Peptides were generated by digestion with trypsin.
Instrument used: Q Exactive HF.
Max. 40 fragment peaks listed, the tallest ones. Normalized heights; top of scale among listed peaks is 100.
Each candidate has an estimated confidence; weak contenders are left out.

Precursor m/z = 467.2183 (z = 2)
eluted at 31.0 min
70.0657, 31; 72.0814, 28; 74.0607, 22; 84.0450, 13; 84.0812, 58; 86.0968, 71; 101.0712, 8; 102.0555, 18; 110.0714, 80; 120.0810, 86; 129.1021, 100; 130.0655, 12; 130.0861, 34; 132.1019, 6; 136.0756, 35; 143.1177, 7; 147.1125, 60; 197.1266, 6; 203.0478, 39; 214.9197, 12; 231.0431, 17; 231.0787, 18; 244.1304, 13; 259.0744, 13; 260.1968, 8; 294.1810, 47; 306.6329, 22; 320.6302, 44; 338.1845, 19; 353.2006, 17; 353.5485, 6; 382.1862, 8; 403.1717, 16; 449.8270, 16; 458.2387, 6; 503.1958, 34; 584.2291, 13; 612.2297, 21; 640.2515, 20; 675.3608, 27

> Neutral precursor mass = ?
Taking the proton mass 1.00728 off the m/z and then multiplying by 2 gives 932.422 Da.

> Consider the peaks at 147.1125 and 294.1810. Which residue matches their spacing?
They sit 147.0685 apart, and that matches phenylalanine (F) (residue mass 147.0684).

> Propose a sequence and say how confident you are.
M(ox)E(-h2o)PFHFK, highly likely, 90%

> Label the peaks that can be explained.
y1 +K = 147.1125; y2 +F = 294.1810; y5 +PFH = 675.3608; y5^2+ = 338.1845; b2 +M(ox)E(-h2o) = 259.0744; b4 +PF = 503.1958; b5 +H = 640.2515; b5^2+ = 320.6302; y1-H2O = 129.1021; y1-NH3 = 130.0861; a2 = 231.0787; int PFH = 382.1862; imm(P) = 70.0657; imm(K-NH3) = 84.0812; imm(H) = 110.0714; imm(F) = 120.0810

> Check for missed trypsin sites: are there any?
It has none.